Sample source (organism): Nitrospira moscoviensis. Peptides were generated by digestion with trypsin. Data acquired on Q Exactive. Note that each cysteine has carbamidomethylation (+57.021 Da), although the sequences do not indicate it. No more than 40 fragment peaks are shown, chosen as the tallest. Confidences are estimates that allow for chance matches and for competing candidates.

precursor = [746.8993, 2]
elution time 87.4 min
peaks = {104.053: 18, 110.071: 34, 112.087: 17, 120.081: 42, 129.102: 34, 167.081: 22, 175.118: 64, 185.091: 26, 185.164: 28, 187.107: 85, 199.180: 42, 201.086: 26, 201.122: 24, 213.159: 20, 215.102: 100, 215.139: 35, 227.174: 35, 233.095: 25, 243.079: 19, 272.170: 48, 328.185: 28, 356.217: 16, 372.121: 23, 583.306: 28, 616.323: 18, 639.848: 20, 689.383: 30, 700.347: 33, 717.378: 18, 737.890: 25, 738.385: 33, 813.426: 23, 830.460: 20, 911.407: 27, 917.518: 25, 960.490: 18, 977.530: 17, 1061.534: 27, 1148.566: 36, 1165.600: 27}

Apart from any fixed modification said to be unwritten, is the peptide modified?
Nope.

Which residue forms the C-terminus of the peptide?
The residue is arginine (R).

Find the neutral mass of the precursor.
(m/z − 1.00728) × 2 = 1491.784 Da.

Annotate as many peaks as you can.
175.118 y1 | 272.170 y2 | 717.378 y6 | 830.460 y7 | 977.530 y8 | 1165.600 y10 | 583.306 y10²⁺ | 639.848 y11²⁺ | 689.383 y12²⁺ | 215.102 b2 | 328.185 b3 | 700.347 y6-NH3 | 187.107 a2 | 737.890 parent-H2O²⁺ | 738.385 parent-NH3²⁺ | 185.164 int VI-CO | 201.122 int IS | 213.159 int VI | 215.139 int LT | 233.095 int TM | 104.053 immonium M | 112.087 immonium R-NH3 | 120.081 immonium F

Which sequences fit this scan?
DVISTFLTMGRPR
Confidence: high, 99%